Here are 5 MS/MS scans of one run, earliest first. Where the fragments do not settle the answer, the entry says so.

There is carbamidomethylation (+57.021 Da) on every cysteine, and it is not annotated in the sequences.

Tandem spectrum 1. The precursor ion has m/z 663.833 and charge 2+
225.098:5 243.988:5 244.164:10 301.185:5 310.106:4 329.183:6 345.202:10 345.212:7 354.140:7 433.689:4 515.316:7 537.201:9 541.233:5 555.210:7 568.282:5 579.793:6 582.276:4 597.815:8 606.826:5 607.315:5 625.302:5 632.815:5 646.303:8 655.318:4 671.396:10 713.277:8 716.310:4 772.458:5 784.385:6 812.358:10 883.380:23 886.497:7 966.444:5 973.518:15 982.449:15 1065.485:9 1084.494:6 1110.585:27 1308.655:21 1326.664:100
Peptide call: DTHSNTGVAVTPK (confident)
Mods: none
Cleavages seen: 10 of 12
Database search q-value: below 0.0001
Identified fragments: 225.098 [int(HS)], 244.164 [y(2)], 329.183 [int(TGVA)], 345.212 [y(3)], 354.140 [b(3)], 433.689 [b(9)-17^2+], 515.316 [y(5)], 537.201 [b(5)-18], 555.210 [b(5)], 582.276 [b(12)-17^2+], 597.815 [y(12)-17^2+], 655.318 [prec-17^2+], 671.396 [y(7)], 713.277 [b(7)], 772.458 [y(8)], 812.358 [b(8)], 883.380 [b(9)], 886.497 [y(9)], 973.518 [y(10)], 982.449 [b(10)], 1065.485 [b(11)-18], 1110.585 [y(11)], 1326.664 [prec]

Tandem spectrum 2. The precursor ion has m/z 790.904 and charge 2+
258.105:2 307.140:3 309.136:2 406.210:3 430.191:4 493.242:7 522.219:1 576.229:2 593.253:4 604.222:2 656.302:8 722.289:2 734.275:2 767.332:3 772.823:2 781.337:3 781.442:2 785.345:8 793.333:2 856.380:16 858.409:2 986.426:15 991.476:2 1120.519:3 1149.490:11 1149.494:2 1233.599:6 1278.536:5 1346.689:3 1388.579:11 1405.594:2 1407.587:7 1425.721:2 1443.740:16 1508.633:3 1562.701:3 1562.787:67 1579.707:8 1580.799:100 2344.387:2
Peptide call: HPILETGNTLNTDR (fairly confident)
Mods: none
Cleavages seen: 5 of 13
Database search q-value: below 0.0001
Identified fragments: 991.476 [y(9)], 1120.519 [y(10)], 1233.599 [y(11)], 1346.689 [y(12)], 1425.721 [y(13)-18], 1443.740 [y(13)], 1580.799 [prec]
Further peaks fit a co-eluting peptide: ATQEYEAEYSVCK, 2+, precursor 789.34. Ions: 307.140 [y(2)], 406.210 [y(3)], 430.191 [b(4)], 493.242 [y(4)], 593.253 [b(5)], 656.302 [y(5)], 785.345 [y(6)], 793.333 [b(7)], 856.380 [y(7)], 1405.594 [y(11)]

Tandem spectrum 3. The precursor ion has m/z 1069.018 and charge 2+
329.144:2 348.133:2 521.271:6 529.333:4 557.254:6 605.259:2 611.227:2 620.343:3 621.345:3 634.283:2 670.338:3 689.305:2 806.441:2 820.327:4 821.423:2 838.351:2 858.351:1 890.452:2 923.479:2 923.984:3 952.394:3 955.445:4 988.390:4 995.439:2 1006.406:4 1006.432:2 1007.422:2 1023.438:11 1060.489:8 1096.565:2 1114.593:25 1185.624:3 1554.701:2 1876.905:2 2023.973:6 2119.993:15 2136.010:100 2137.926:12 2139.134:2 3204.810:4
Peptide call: FSMMNNLNAPPNSVVCLTK (fairly confident)
Mods: only the fixed ones
Cleavages seen: 7 of 18
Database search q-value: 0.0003
Identified fragments: 348.133 [b(3)-18], 521.271 [y(4)], 611.227 [b(5)], 620.343 [y(5)], 806.441 [y(7)], 838.351 [b(7)], 952.394 [b(8)], 995.439 [a(9)], 1006.406 [b(9)-17], 1023.438 [b(9)], 1060.489 [prec-17^2+], 1096.565 [y(10)-18], 1114.593 [y(10)], 1185.624 [y(11)]
Further peaks fit a co-eluting peptide: NDVEVIGTSESLEMTPLATK, 2+, precursor 1067.53. Ions: 329.144 [b(3)], 529.333 [y(5)], 557.254 [b(5)], 670.338 [b(6)]

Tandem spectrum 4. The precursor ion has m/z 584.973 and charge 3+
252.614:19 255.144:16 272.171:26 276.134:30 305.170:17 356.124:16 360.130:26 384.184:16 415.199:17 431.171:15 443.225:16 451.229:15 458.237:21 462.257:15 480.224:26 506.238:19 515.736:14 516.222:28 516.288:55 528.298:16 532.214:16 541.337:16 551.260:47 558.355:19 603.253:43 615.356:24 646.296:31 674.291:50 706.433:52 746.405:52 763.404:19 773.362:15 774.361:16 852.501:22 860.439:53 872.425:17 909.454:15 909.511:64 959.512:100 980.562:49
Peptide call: DKCGAAAVAGFFQVLAK (fairly confident)
Mods: only the fixed ones
Cleavages seen: 7 of 16
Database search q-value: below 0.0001
Identified fragments: 276.134 [int(AGF)], 360.130 [int(CGAA)], 480.224 [int(GFFQ)], 515.736 [b(11)-18^2+], 532.214 [b(5)], 541.337 [y(5)-17], 558.355 [y(5)], 603.253 [b(6)], 646.296 [a(7)], 674.291 [b(7)], 773.362 [b(8)], 852.501 [y(7)], 909.511 [y(8)], 980.562 [y(9)]

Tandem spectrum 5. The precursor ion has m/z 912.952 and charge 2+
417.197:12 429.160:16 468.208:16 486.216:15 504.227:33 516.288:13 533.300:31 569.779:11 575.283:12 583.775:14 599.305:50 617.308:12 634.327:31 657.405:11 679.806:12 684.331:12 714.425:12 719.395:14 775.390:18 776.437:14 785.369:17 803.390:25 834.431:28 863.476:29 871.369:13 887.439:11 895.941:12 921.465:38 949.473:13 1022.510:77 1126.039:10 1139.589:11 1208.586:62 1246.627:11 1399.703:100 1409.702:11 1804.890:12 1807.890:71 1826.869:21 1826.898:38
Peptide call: RMTDNYIKWLEENL (tentative)
Identified fragments: 486.216 [b(4)-18], 504.227 [b(4)], 599.305 [y(5)-18], 617.308 [y(5)], 785.369 [y(6)-18], 803.390 [y(6)], 1022.510 [b(8)], 1208.586 [b(9)]

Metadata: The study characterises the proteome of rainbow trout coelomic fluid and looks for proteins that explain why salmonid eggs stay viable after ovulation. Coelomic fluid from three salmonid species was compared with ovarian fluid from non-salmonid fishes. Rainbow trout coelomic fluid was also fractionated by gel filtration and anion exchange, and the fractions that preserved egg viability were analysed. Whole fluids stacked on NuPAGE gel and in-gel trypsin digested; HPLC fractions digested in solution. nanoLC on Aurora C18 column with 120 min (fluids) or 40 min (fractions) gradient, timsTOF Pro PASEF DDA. Proteins were proteolysed with trypsin. The instrument in this experiment was timsTOF Pro.